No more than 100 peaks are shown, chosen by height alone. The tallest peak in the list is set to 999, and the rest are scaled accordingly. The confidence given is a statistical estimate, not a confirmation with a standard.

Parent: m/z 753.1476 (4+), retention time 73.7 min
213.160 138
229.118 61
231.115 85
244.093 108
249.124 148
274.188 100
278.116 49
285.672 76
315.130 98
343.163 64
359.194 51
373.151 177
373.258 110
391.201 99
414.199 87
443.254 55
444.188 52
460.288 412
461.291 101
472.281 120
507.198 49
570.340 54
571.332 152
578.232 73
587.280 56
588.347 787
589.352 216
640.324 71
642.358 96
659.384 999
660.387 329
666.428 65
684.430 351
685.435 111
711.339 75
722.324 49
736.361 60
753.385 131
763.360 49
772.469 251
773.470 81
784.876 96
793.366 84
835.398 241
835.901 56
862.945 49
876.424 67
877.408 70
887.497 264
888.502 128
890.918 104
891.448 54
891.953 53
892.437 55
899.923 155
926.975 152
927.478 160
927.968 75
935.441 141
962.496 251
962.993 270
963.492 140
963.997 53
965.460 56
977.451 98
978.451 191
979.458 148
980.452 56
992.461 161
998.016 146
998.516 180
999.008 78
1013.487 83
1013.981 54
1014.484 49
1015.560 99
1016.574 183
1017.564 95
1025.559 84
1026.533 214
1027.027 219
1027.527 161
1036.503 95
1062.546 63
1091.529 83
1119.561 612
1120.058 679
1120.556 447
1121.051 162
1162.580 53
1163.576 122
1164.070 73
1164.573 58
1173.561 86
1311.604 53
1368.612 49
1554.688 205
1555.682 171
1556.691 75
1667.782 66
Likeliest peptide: VLTEKLPEDYASVAHAGAAAGADLAQSVVR (almost certain, 99%)
PTMs: none
Monoisotopic mass: 3008.5567 Da
Error: +1.5 ppm
Share of listed intensity explained: 65%
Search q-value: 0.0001
Taxon: Ectocarpus siliculosus
Labelled peaks:
213.160  b2
229.118  int DL
244.093  int GAD
274.188  y2
285.672  y5-H2O²⁺
315.130  int AGAD
359.194  int TEK
373.258  y3
443.254  b4
460.288  y4
461.291  y4 M+1
472.281  int LTEK
570.340  y5-H2O
588.347  y5
589.352  y5 M+1
642.358  y6-NH3
659.384  y6
660.387  y6 M+1
684.430  b6
685.435  b6 M+1
772.469  y7
773.470  y7 M+1
862.945  b16²⁺
887.497  y8
888.502  y8 M+1
926.975  b18²⁺
927.478  b18²⁺ M+1
962.496  b19²⁺
962.993  b19²⁺ M+1
963.492  b19²⁺ M+2
963.997  b19²⁺ M+3
998.016  b20²⁺
998.516  b20²⁺ M+1
1015.560  y10
1025.559  b9
1026.533  b21²⁺
1027.027  b21²⁺ M+1
1027.527  b21²⁺ M+2
1119.561  b23²⁺
1120.058  b23²⁺ M+1
1120.556  b23²⁺ M+2
1121.051  b23²⁺ M+3
1163.576  y24²⁺
1164.070  y24²⁺ M+1
1164.573  y24²⁺ M+2

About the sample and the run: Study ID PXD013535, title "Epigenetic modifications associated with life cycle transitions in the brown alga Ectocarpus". The sample analysed here came from Ectocarpus siliculosus. Peptides were produced with trypsin as the protease. The instrument in this experiment was Q Exactive HF-X; ions were fragmented by HCD.